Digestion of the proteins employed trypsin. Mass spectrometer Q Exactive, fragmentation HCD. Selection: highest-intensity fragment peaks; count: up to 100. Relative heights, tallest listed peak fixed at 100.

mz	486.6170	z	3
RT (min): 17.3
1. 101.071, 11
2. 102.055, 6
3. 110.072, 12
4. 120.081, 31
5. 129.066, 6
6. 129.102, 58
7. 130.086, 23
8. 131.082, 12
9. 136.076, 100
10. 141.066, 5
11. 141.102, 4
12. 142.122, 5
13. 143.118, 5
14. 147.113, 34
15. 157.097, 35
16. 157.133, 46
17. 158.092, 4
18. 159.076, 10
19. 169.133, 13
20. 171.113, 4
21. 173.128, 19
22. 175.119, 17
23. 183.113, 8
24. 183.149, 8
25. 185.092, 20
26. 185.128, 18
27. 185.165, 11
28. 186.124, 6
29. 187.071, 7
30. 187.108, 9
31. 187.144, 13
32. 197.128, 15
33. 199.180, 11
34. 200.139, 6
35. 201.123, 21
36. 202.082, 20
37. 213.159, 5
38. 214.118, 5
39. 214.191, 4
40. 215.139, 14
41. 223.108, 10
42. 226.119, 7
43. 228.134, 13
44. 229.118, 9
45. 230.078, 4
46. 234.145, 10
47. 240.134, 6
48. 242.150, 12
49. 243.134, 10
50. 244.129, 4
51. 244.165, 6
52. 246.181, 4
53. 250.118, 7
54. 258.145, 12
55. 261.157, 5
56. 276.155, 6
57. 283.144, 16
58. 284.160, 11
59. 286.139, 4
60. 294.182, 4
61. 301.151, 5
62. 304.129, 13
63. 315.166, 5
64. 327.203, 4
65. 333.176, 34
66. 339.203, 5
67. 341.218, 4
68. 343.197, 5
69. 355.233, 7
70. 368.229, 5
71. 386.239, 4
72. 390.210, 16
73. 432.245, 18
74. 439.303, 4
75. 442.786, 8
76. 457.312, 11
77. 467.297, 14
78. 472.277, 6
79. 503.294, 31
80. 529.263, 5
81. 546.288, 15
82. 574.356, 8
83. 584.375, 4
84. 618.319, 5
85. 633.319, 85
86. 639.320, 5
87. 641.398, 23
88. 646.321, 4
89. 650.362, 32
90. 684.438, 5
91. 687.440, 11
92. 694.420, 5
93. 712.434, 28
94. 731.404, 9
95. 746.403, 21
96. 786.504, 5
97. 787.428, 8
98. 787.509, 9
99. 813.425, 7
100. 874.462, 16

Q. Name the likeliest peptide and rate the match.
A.
1. KLGSVVGAISNVGEK, high, 99%

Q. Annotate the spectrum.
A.
* 633.319 = y_6
* 129.102 = y_1-H2O
* 147.113 = y_1
* 333.176 = y_3
* 712.434 = b_8
* 641.398 = b_7
* 130.086 = y_1-NH3
* 746.403 = y_7
* 432.245 = y_4
* 874.462 = y_9
* 546.288 = y_5
* 467.297 = b_5-H2O
* 228.134 = VGA internal
* 258.145 = y_2-H2O
* 242.150 = GAI internal
* 226.119 = GSV-H2O internal
* 102.055 = Imm-E
* 276.155 = y_2
* 301.151 = SNV internal
* 694.420 = b_8-H2O
* 315.166 = y_3-H2O
* 684.438 = a_8
* 529.263 = y_5-NH3
* 368.229 = b_4-H2O
* 343.197 = GSVV internal
* 584.375 = b_6
* 286.139 = VGE internal
* 327.203 = VVGA internal
* 244.129 = GSV internal
* 141.102 = b_3-H2O++
* 214.191 = a_2
* 341.218 = VGAI internal
* 386.239 = b_4
Likely interfering peptide: SPVILQVSK, 2+, precursor 485.80. Ions: b_2 185.092, y_2 234.145, b_3 284.160, y_5 574.356, y_6 687.440, y_7 786.504